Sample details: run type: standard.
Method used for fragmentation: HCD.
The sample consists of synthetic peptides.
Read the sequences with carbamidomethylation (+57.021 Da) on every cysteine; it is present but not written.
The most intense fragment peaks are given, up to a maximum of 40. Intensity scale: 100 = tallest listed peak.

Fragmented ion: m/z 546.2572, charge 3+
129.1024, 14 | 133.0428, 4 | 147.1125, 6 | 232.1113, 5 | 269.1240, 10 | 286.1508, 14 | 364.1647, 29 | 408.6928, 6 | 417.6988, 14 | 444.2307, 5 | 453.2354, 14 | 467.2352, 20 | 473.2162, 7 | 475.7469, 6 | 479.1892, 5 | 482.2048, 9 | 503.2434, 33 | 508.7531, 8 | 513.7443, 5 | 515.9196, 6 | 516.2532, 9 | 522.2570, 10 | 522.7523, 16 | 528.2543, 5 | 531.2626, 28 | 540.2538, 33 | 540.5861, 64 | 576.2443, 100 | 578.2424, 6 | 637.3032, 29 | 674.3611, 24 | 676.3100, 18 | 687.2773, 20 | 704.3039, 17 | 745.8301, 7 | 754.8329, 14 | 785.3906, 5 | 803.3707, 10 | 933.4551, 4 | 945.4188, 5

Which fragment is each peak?
576.24 y5 | 540.59 precursor-NH3 3+ | 503.24 y12 3+ | 540.25 precursor-H2O 3+ | 364.16 y3 | 637.30 b10 2+ | 531.26 b8 2+ | 674.36 b5 | 467.24 b7 2+ | 687.28 y6-NH3 | 676.31 y11 2+ | 704.30 y6 | 522.75 b8-NH3 2+ | 286.15 b2 | 129.10 y1-H2O | 417.70 b6 2+ | 803.37 y7 | 522.26 b8-H2O 2+ | 269.12 b2-NH3 | 482.20 y8 2+ | 745.83 b12 2+ | 408.69 b6-H2O 2+ | 147.11 y1 | 479.19 y4 | 528.25 b4-H2O | 933.46 b7 | 133.04 C(cam) immonium

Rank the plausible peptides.
ERPYKCVQPDCGK
Estimated probability: 0.99